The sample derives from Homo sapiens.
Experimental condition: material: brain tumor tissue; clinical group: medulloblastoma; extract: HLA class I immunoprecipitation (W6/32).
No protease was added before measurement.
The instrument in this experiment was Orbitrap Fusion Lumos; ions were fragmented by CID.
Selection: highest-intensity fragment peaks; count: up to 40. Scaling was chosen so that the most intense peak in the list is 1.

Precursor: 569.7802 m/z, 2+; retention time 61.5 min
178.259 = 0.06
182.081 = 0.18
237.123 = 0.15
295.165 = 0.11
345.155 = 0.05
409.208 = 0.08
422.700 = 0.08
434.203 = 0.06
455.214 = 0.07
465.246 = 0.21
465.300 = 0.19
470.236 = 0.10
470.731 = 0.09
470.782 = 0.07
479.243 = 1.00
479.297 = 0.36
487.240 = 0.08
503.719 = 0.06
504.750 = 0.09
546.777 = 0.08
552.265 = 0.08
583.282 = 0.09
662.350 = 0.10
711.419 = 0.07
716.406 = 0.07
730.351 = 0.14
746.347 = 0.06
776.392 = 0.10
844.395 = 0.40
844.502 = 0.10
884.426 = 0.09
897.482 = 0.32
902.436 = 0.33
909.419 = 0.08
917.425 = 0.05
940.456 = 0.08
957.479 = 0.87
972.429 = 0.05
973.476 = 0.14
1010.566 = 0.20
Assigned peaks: y1 +Y = 182.081, y2 +I = 295.165, y3 +N = 409.208, b5 = 583.282, b6 +F = 730.351, b7 +N = 844.395, b8 +I = 957.479, b8-NH3 = 940.456
Peptide: QPQQTFNIY
Probability correct: 98%
Mods: none
Elemental formula: C52H75N13O16
Precursor error: +0.3 ppm
Matched intensity: 30%
Bonds covered: 4 of 8
From protein: Stabilin-1 (STAB1, Q9NY15)
Organism: Homo sapiens
Neutral mass: 1137.546 Da
Likely also present: KIADRFLLY (2+), giving y5 = 711.419, b7 = 844.502, y7 = 897.482, y8 = 1010.566